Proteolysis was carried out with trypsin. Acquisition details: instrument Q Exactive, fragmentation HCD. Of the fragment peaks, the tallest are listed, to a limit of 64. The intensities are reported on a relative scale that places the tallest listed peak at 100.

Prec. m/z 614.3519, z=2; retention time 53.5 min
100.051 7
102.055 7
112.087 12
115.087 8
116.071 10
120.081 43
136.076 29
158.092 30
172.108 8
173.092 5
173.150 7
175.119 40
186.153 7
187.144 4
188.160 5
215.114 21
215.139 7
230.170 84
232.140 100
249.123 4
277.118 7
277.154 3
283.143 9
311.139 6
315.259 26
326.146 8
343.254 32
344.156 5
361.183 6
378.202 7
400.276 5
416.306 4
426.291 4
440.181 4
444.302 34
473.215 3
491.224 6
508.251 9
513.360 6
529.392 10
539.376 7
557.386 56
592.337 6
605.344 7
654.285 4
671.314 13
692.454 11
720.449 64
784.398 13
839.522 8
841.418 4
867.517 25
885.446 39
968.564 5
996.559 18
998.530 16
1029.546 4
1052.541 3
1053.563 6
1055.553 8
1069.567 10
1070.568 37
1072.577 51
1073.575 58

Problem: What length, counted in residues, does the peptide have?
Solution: Residues: 8.

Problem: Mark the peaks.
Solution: 175.12 [y1+ +R], 232.14 [y2+ +G], 361.18 [y3+ +E], 508.25 [y4+ +F], 671.31 [y5+ +Y], 784.40 [y6+ +L], 885.45 [y7+ +T], 343.25 [b1+ +(tmt)-L], 444.30 [b2+ +T], 557.39 [b3+ +L], 720.45 [b4+ +Y], 867.52 [b5+ +F], 996.56 [b6+ +E], 158.09 [y1-NH3+], 215.11 [y2-NH3+], 344.16 [y3-NH3+], 491.22 [y4-NH3+], 654.29 [y5-NH3+], 426.29 [b2-H2O+], 539.38 [b3-H2O+], 315.26 [a1+], 416.31 [a2+], 529.39 [a3+], 692.45 [a4+], 839.52 [a5+], 968.56 [a6+], 605.34 [p-H2O++], 187.14 [internal TL-CO], 215.14 [internal TL], 249.12 [internal FE-CO], 277.12 [internal FE], 277.15 [internal LY], 283.14 [internal YF-CO], 311.14 [internal YF], 378.20 [internal TLY], 440.18 [internal YFE], 102.06 [imm E], 112.09 [imm R-NH3], 120.08 [imm F], 136.08 [imm Y], 230.17 [cleaved tag]

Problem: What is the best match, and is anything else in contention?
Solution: (tmt)-LTLYFEGR (confidence 99%)

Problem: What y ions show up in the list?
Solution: y1, y2, y3, y4, y5, y6 and y7.

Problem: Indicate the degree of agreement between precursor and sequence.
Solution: The calculated m/z comes out at 614.3504, for an error of +2.5 ppm.

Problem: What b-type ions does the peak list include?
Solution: b1, b2, b3, b4, b5 and b6.

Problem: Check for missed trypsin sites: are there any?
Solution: Count: 0.